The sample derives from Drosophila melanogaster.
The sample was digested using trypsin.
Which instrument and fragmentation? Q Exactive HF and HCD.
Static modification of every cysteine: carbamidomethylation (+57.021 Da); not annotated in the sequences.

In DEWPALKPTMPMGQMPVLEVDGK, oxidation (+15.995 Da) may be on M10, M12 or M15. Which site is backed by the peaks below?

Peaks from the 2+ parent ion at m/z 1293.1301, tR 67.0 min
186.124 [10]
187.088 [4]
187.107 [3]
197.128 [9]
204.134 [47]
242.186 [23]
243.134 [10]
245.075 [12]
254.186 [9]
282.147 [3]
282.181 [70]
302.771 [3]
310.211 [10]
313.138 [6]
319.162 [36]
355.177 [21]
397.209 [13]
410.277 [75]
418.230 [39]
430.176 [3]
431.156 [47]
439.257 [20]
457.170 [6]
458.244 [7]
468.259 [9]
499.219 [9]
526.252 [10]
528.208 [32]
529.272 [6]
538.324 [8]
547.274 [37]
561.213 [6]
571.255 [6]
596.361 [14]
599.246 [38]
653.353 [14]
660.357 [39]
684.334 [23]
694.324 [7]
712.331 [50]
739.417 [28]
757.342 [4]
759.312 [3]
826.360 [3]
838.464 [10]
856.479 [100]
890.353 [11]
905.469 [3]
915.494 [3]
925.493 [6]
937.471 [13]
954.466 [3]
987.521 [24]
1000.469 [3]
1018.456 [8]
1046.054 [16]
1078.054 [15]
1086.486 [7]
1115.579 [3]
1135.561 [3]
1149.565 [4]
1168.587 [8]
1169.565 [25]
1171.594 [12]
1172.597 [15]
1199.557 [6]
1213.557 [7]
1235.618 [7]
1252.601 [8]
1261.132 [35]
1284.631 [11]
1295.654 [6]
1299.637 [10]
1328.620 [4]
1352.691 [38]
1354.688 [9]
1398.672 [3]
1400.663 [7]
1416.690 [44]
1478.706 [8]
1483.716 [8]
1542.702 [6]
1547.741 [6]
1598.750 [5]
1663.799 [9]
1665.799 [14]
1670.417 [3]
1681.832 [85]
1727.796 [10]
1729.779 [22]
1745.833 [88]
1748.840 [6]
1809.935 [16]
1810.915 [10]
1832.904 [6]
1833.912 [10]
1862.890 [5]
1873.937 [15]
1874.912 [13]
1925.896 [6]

Checked against b10 at 1169.565 and y13 at 1416.690: M12 fits, no fit for M10. The observation of y9 at 987.521, y11 at 1172.597 and b14 at 1598.750 is consistent with M12 and inconsistent with M15. The answer is M12, corresponding to DEWPALKPTMPM(+15.99)GQMPVLEVDGK.

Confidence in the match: 0.99
Marked peaks:
186.124  y2-H2O
187.107  y2-NH3
197.128  int. PV
204.134  y2
242.186  int. LK
243.134  int. LE
245.075  b2
282.181  int. PAL
310.211  int. PVL
319.162  y3
355.177  int. WPA
410.277  int. PALK
418.230  y4
430.176  int. PM(+15.99)GQ
431.156  b3
439.257  int. PVLE
458.244  int. KPTM
468.259  int. WPAL
528.208  b4
538.324  int. PVLEV
547.274  y5
561.213  int. PM(+15.99)GQM
571.255  a5
599.246  b5
653.353  int. PVLEVD
660.357  y6
684.334  a6
694.324  b6-H2O
712.331  b6
838.464  y8-H2O
856.479  y8
937.471  b8
987.521  y9
1046.054  y20-CH4SO++
1078.054  y20++
1115.579  y10
1169.565  b10
1172.597  y11
1235.618  y22++
1261.132  prec-CH4SO++
1352.691  y13-CH4SO
1398.672  y13-H2O
1416.690  y13
1547.741  y14
1598.750  b14
1681.832  y16-CH4SO
1729.779  b15
1745.833  y16
1809.935  y17-CH4SO
1873.937  y17
1925.896  b17